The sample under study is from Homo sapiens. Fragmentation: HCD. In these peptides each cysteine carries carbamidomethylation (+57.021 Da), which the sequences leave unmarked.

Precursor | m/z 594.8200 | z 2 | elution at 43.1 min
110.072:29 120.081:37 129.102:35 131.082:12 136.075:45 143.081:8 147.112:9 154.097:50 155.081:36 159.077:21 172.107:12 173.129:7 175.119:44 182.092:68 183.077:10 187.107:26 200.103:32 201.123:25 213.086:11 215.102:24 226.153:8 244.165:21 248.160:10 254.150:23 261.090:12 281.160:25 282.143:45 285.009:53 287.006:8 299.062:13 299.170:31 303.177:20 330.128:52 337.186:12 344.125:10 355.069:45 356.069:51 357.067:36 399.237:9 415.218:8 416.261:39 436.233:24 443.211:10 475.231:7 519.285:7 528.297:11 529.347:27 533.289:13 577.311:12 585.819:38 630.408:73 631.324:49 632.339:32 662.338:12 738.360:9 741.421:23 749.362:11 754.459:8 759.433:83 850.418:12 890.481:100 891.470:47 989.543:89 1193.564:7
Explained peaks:
m/z 890.481: y7
m/z 989.543: y8
m/z 759.433: y6
m/z 182.092: b2-H2O
m/z 282.143: b3-NH3
m/z 175.119: y1
m/z 416.261: y3
m/z 585.819: p-H2O^2+
m/z 200.103: b2
m/z 299.170: b3
m/z 529.347: y4
m/z 281.160: b3-H2O
m/z 741.421: y6-H2O
m/z 303.177: y2
m/z 172.107: a2
m/z 183.077: b2-NH3
m/z 399.237: y3-NH3
Peptide candidates:
- QAVMETLLQR | 0.99
Modified residues: none
Formula: C50H89N15O16S
Mass error: -6.6 ppm
Intensity explained: 39%
Bonds covered: 7 of 9
Protein: AT-rich interactive domain-containing protein 3A (ARID3A, Q99856)
Location: 4-13
Observed mass: 1187.625 Da
Residues whose order the peaks leave open: Q1-A2, E5-T6